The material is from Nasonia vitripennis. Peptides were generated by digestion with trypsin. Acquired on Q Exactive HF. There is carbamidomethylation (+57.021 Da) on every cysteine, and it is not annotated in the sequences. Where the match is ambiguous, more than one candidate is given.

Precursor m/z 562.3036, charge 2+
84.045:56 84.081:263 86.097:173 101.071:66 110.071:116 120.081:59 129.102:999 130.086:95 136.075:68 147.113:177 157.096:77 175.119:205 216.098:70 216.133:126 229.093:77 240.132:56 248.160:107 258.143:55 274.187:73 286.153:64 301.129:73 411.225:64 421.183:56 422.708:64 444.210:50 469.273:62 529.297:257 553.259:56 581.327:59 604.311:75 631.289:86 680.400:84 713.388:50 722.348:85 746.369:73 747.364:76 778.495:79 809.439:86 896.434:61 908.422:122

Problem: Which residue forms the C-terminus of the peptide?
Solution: Lysine, written K.

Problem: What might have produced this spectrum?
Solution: ADKEVAVYTK
Assignment confidence: near certain, 99%

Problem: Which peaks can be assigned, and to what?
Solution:
147.113	y(1)
248.160	y(2)
411.225	y(3)
581.327	y(5)
680.400	y(6)
809.439	y(7)
469.273	y(8)^2
444.210	b(4)
713.388	b(7)
129.102	y(1)-H2O
130.086	y(1)-NH3
84.045	immonium E-H2O
84.081	immonium K-NH3
136.075	immonium Y

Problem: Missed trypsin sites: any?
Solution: Cleavage did not occur after K3; the total is 1.

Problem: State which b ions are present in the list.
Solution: b4 and b7.

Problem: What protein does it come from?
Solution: Guanine nucleotide-binding protein subunit beta-5 (100122784, A0A7M7G7J5), residues 266 to 275.

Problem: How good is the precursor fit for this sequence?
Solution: m/z (calc) = 562.3033; error = +0.5 ppm.